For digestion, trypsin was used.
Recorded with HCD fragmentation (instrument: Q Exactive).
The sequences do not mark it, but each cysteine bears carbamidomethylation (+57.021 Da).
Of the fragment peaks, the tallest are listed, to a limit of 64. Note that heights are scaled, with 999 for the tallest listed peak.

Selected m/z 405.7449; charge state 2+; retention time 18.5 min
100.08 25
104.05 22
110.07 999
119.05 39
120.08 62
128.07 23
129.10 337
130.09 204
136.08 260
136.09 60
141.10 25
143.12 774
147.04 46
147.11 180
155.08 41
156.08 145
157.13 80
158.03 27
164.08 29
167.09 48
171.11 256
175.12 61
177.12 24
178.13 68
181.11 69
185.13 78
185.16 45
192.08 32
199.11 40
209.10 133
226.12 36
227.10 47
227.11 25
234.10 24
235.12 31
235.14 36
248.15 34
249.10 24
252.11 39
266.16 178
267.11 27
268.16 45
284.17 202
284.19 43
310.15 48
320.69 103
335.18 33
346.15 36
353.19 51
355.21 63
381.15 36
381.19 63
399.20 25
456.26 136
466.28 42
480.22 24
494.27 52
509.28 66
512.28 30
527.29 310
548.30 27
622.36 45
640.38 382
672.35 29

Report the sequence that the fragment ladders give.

Since the precursor at m/z 405.7449 has charge 2+, its neutral mass is 809.475 Da.

y series read C-terminus first; origin at water plus a proton (19.018):
y1 147.11: +128.09 = K
y2 284.17: +137.06 = H
y3 355.21: +71.04 = A
y4 456.26: +101.05 = T
y5 527.29: +71.03 = A
y6 640.38: +113.09 = L/I
What remains between the final y ion and the whole peptide (MH+)? 170.10 = maybe A + V, or G + L/I; order not shown

b series, N-terminal end first, starting from the mass of a proton (1.007):
b2 171.11: +170.10 = maybe A + V, or G + L/I; order not shown
b3 284.19: +113.08 = L/I

Combined: (170.10 Da)LATAHK. These steps give only the mass of each gap. Mass does not tell L from I, so L stands for either.

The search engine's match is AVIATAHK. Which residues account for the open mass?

The gap of 170.10 is AV, calculated 170.106.
Whole peptide: calculated 809.476 Da, measured 809.475.

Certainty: 99%
Assigned peaks: immonium H 110.07; y1-H2O+ 129.10; y1-NH3+ 130.09; a2+ 143.12; y1+ 147.11; int(IA-CO) 157.13; b2+ 171.11; int(AH-CO) 181.11; int(IA) 185.13; int(AH) 209.10; y2-H2O+ 266.16; y2+ 284.17; b3+ 284.19; int(TAH) 310.15; y6++ 320.69; y3+ 355.21; int(ATAH) 381.19; y4+ 456.26; y5-H2O+ 509.28; y5+ 527.29; y6-H2O+ 622.36; y6+ 640.38